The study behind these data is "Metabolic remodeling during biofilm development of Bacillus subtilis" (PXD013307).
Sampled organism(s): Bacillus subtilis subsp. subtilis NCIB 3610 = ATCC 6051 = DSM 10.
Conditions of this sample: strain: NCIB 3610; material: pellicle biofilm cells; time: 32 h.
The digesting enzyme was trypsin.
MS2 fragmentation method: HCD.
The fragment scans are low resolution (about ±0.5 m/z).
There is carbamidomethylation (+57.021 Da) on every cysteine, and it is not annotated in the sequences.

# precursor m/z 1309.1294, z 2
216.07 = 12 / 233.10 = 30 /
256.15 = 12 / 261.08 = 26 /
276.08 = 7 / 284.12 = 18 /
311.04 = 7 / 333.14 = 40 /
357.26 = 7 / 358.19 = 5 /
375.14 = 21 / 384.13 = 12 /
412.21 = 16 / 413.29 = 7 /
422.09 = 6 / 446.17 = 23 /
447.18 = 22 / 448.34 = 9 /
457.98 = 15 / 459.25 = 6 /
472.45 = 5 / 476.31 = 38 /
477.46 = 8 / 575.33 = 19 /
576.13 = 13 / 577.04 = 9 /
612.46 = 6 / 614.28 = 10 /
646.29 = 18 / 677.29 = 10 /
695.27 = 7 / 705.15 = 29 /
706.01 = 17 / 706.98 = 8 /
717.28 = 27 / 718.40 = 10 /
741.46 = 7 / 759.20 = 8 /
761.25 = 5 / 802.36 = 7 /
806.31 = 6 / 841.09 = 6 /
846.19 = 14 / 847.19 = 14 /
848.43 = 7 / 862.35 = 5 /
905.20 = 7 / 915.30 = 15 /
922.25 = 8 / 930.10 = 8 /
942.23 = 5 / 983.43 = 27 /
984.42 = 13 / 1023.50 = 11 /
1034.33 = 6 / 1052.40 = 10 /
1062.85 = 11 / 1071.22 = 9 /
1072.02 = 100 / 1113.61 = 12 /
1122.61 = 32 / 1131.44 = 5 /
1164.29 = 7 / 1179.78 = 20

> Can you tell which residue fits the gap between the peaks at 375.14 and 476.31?
For a gap of 101.17, the match is threonine (T), with residue mass 101.05.

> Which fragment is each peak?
{"1072.02": "y18++", "333.14": "y3+", "476.31": "b4+", "233.10": "a2+", "717.28": "y7+", "983.43": "y9+", "261.08": "b2+", "446.17": "y4+", "375.14": "b3+", "575.33": "y5+", "646.29": "y6+", "984.42": "y9+ isotope", "718.40": "y7+ isotope", "614.28": "y11++", "759.20": "b6+", "922.25": "b7+", "477.46": "b4+ isotope", "930.10": "y16++", "276.08": "y2+", "357.26": "b3-H2O+", "905.20": "b7-NH3+", "459.25": "b4-NH3+", "1034.33": "b8-NH3+"}

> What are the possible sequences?
#1 M(+15.99)INTPWYEEPIPFHEAAEIGTR (prob. 99%)

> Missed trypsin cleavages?
No missed sites.

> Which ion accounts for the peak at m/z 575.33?
At m/z 575.33 the ion is y5+, which denotes the last 5 residues (EIGTR), charge 1+.

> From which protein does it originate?
Stage IV sporulation protein A (spoIVA, P35149), residues 117 to 138.